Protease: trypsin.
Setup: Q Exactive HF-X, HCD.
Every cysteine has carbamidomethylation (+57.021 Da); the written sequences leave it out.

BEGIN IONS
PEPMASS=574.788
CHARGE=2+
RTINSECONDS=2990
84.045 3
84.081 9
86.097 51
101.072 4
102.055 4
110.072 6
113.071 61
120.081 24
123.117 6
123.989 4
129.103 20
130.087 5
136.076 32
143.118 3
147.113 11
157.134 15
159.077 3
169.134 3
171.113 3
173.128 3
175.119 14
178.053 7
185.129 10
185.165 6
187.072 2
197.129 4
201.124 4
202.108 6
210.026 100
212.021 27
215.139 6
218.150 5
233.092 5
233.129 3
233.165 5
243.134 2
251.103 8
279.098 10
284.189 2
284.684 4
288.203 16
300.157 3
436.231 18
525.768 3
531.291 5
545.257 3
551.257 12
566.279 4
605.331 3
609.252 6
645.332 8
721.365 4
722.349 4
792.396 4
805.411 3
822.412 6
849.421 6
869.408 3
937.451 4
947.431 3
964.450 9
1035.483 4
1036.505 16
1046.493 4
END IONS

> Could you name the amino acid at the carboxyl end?
Arginine [R].

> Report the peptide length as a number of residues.
11 residues long.

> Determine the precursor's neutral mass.
First m/z − 1.00728, then × 2: 1147.561 Da.

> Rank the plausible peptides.
LADGFNGADLR (very high, 99%)

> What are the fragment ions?
175.119  y1
288.203  y2
531.291  y5
645.332  y6
792.396  y7
849.421  y8
964.450  y9
1035.483  y10
185.129  b2
300.157  b3
947.431  y9-17
157.134  a2
566.279  p-17^2+
86.097  immonium L/I
120.081  immonium F